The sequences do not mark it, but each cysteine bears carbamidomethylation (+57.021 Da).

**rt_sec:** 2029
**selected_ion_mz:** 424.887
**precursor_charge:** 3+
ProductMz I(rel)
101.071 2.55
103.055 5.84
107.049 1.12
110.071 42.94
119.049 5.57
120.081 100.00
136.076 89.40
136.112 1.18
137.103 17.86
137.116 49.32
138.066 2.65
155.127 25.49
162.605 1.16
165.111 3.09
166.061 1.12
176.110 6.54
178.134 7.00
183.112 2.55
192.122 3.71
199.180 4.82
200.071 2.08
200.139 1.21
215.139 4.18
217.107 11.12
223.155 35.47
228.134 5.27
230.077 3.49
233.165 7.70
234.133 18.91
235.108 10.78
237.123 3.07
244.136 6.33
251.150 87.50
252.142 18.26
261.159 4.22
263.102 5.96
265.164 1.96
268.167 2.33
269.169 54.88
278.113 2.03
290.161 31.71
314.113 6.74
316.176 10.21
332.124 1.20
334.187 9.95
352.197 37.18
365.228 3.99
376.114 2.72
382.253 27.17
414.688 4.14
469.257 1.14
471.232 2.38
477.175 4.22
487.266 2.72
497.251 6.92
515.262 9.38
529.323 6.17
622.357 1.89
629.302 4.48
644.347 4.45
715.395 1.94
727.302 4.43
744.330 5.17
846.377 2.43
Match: HLTYNDFINK(+8.01) [99%]
PTMs: a heavy SILAC label on K10; Molecular formula: C52[13C]6H85N13[15N]2O17; Theoretical neutral mass: 1271.6390 Da; Explained intensity: 79%; Backbone bonds with an ion: 8 of 9; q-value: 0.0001; Order taken from the database: H1-L2
Fragment assignments: 120.081 is Imm-F | 136.076 is Imm-Y | 251.150 is b2 | 269.169 is y2 | 137.116 is y1-H2O | 110.071 is Imm-H | 352.197 is b3 | 223.155 is a2 | 382.253 is y3 | 155.127 is y1 | 252.142 is y2-NH3 | 235.108 is int(DF-CO) | 334.187 is b3-H2O | 515.262 is b4 | 233.165 is int(FI-CO) | 497.251 is b4-H2O | 529.323 is y4 | 263.102 is int(DF) | 228.134 is int(IN) | 744.330 is b6 | 629.302 is b5 | 644.347 is y5 | 727.302 is b6-NH3 | 261.159 is int(FI) | 215.139 is int(LT) | 365.228 is y3-NH3 | 230.077 is int(ND) | 487.266 is a4 | 278.113 is int(YN) | 265.164 is y4^2+ | 200.139 is int(IN-CO)

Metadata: This sample is of Homo sapiens origin. Experimental condition: strain: HEK293T; material: nuclear extract pull-down; extract: mononucleosome pull-down, in-gel digest; bait: H2AK119ub1 mononucleosome and unmodified H2A mononucleosome mixed. Protease: trypsin. Fragmentation by HCD; spectra measured on Q Exactive.